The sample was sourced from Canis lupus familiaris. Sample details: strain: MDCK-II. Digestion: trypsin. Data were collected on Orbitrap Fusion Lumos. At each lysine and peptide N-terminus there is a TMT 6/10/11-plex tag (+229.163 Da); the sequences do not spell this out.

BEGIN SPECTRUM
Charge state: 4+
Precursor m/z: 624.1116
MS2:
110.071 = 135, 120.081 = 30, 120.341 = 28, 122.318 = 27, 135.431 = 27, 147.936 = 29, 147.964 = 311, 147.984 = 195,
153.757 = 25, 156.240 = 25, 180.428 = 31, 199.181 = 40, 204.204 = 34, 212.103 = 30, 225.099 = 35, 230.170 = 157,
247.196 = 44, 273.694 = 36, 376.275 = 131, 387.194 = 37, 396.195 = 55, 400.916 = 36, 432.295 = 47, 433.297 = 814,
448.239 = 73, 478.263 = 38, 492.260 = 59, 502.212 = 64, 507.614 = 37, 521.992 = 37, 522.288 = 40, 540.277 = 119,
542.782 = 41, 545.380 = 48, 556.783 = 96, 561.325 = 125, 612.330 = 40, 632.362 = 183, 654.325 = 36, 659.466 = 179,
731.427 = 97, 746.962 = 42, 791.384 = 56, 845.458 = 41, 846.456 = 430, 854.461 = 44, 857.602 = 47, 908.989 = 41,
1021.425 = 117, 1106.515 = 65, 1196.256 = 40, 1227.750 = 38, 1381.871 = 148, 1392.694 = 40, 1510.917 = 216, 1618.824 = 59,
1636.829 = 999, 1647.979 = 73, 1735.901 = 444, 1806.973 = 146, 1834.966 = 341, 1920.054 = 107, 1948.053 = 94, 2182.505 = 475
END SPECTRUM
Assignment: W[Dioxidation]LAVDHEGVRPDVVLLGK
Confidence: highly likely
Modifications: dioxidation on W1
Theoretical neutral mass: 2492.4157 Da
Error: +0.6 ppm
Share of listed intensity explained: 68%
Bonds covered: 13 of 17
Observed mass: 2492.417 Da
Order taken from the database: G8-D12
Annotation: 376.275 is y1 | 433.297 is y2 | 273.694 is y3(2+) | 659.466 is y4 | 857.602 is y6 | 1381.871 is y11 | 1510.917 is y12 | 1647.979 is y13 | 448.239 is b1 | 561.325 is b2 | 632.362 is b3 | 731.427 is b4 | 846.456 is b5 | 492.260 is b6(2+) | 556.783 is b7(2+) | 1636.829 is b12 | 1735.901 is b13 | 1834.966 is b14 | 612.330 is b14(3+) | 1948.053 is b15 | 746.962 is y12-18(2+) | 1618.824 is b12-18 | 908.989 is b14-18(2+) | 1806.973 is a14 | 1920.054 is a15 | 110.071 is imm H | 230.170 is tag ion